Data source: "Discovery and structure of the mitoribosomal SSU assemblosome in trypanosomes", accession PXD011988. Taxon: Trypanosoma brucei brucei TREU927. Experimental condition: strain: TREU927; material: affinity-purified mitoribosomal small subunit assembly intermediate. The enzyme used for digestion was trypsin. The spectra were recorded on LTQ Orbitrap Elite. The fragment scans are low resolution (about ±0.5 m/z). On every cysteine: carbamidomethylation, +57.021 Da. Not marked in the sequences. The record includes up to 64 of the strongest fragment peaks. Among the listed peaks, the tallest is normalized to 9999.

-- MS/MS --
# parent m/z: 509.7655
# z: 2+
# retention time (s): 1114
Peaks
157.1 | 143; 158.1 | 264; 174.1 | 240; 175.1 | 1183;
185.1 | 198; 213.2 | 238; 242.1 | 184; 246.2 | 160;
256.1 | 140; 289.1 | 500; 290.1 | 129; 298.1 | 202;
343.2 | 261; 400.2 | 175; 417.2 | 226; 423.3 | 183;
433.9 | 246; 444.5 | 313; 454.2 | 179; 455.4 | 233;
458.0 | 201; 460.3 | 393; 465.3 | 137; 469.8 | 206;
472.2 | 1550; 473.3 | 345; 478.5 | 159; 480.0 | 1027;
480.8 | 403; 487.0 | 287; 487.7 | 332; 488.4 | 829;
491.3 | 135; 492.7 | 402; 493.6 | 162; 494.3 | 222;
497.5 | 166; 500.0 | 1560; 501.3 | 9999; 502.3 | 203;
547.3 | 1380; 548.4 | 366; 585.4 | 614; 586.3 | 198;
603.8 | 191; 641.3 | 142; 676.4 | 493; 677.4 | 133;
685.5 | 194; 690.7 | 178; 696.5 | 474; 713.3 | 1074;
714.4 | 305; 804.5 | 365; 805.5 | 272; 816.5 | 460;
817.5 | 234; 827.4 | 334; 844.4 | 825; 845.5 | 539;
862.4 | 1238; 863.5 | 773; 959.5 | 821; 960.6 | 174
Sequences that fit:
  RWELQMR - 0.99
Chemical formula: C44H71N15O11S
Calculated monoisotopic mass: 1017.5178 Da
Explained intensity: 35%
Bond coverage: 6 of 6
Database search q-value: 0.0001
Ions assigned:
158.1	y1-NH3
175.1	y1
289.1	y2-NH3
343.2	b2
417.2	y3-NH3
472.2	b3
473.3	b3 isotope
547.3	y4
548.4	y4 isotope
585.4	b4
586.3	b4 isotope
676.4	y5
677.4	y5 isotope
696.5	b5-NH3
713.3	b5
714.4	b5 isotope
827.4	b6-NH3
844.4	b6
862.4	y6
863.5	y6 isotope